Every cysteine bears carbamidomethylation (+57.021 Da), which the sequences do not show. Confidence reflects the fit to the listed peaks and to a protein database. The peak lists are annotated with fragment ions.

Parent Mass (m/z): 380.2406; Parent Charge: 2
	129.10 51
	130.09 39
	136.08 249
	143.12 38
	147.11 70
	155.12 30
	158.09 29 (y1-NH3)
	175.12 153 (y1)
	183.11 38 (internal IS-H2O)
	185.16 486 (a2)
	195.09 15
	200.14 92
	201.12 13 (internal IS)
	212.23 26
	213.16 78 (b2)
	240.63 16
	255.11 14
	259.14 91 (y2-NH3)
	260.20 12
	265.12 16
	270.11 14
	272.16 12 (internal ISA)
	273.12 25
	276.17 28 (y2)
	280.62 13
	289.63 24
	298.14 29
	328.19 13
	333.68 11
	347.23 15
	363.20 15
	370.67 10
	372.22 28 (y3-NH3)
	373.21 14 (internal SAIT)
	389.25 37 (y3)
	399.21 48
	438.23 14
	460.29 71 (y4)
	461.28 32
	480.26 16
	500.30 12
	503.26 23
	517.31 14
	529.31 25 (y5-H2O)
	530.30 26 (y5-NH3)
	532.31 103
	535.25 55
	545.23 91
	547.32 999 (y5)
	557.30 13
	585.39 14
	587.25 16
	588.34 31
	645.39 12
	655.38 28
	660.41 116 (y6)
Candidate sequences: {"VISAITR": 0.99}
Formula: C33H62N10O10
Error: +2.1 ppm
Matched intensity: 62%
Bonds covered: 6 of 6
Protein: RNA methyltransferase, TrmH family (BruAb1_0146, Q57FM6)
Protein positions: 110-116
Organism: Brucella abortus

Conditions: Origin (species): Brucella abortus. Experimental condition: strain: 104-M; material: cells. enzyme=trypsin. Data were collected on Q Exactive.